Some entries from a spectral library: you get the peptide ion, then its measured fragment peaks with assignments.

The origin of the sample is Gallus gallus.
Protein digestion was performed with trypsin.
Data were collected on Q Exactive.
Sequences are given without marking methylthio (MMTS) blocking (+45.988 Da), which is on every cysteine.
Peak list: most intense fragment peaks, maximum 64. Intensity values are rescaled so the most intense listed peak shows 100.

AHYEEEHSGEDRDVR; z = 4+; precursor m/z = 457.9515
1055.406, Intensität 6
842.425, Intensität 7
797.315, Intensität 8
759.296, Intensität 7 "b6"
734.382, Intensität 7
729.316, Intensität 28 "y12(2+)"
720.310, Intensität 10 "y12-18(2+)"
688.257, Intensität 8
664.796, Intensität 32 "y11(2+)"
660.258, Intensität 23
655.789, Intensität 9 "y11-18(2+)"
630.249, Intensität 5 "b5"
600.275, Intensität 15 "y10(2+)"
591.271, Intensität 5 "y10-18(2+)"
586.585, Intensität 6 "y14(3+)"
573.225, Intensität 6
540.901, Intensität 33 "y13(3+)"
535.748, Intensität 24 "y9(2+)"
534.873, Intensität 8
528.893, Intensität 5
526.747, Intensität 6 "y9-18(2+)"
495.527, Intensität 7
489.221, Intensität 6
486.549, Intensität 5 "y12(3+)"
484.751, Intensität 5
480.543, Intensität 19
475.741, Intensität 5
467.223, Intensität 55 "y8(2+)"
453.450, Intensität 11 "precursor-18(4+)"
449.163, Intensität 12
440.185, Intensität 66
437.525, Intensität 9
435.680, Intensität 16
423.706, Intensität 13 "y7(2+)"
413.163, Intensität 6
401.175, Intensität 15 "internal EDR"
394.515, Intensität 9
372.166, Intensität 11 "b3"
357.503, Intensität 20 "y9(3+)"
351.499, Intensität 5
330.675, Intensität 20 "y5(2+)"
301.128, Intensität 6 "internal HY"
293.114, Intensität 10 "internal YE"
274.188, Intensität 95 "y2"
273.152, Intensität 17
265.118, Intensität 22 "internal YE-28"
249.099, Intensität 5
244.166, Intensität 12
239.099, Intensität 5
235.119, Intensität 7
209.104, Intensität 59 "b2"
192.077, Intensität 28
181.109, Intensität 27 "a2"
175.118, Intensität 25 "y1"
169.075, Intensität 5
166.061, Intensität 20
147.086, Intensität 11
136.078, Intensität 86 "imm. Y"
130.070, Intensität 7
129.091, Intensität 16
120.081, Intensität 10
112.067, Intensität 10
110.072, Intensität 100 "imm. H"
102.056, Intensität 15 "imm. E"
Match probability: 99%

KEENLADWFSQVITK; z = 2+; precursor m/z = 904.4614
1679.814, Intensität 14 "y14"
1563.764, Intensität 12
1560.756, Intensität 20 "b13"
1550.757, Intensität 17 "y13"
1447.676, Intensität 34 "b12"
1348.604, Intensität 32 "b11"
1194.617, Intensität 64 "y10"
1185.639, Intensität 37
1182.711, Intensität 27
1133.521, Intensität 30 "b9"
1123.582, Intensität 40 "y9"
1114.610, Intensität 23
1063.566, Intensität 11
1055.434, Intensität 13
1008.555, Intensität 39 "y8"
986.454, Intensität 30 "b8"
921.509, Intensität 20
895.452, Intensität 31 "precursor-18(2+)"
886.427, Intensität 18
834.382, Intensität 12
822.486, Intensität 19 "y7"
800.379, Intensität 48 "b7"
782.389, Intensität 16
685.352, Intensität 21 "b6"
674.376, Intensität 27
668.324, Intensität 11 "b6-17"
614.318, Intensität 22 "b5"
610.785, Intensität 12 "b10(2+)"
597.288, Intensität 18 "b5-17"
586.319, Intensität 15 "a5"
572.222, Intensität 11
484.208, Intensität 22 "b4-17"
460.311, Intensität 18 "y4"
456.211, Intensität 15
387.183, Intensität 22 "b3"
361.245, Intensität 54 "y3"
315.165, Intensität 13 "internal SQV"
258.133, Intensität 17
248.161, Intensität 87 "y2"
242.150, Intensität 12
240.127, Intensität 34
230.150, Intensität 19 "a2"
228.133, Intensität 13 "internal NL"
216.100, Intensität 22 "internal SQ"
213.121, Intensität 28
201.113, Intensität 15
197.127, Intensität 14
187.100, Intensität 18
185.133, Intensität 25
183.140, Intensität 27
181.069, Intensität 18
175.119, Intensität 21
169.117, Intensität 18
159.092, Intensität 43 "imm. W"
157.119, Intensität 15
155.101, Intensität 10
147.112, Intensität 54 "y1"
136.076, Intensität 21
130.073, Intensität 35
129.100, Intensität 100 "y1-18"
120.081, Intensität 88 "imm. F"
110.072, Intensität 50
104.053, Intensität 12
101.083, Intensität 40
Match probability: 99%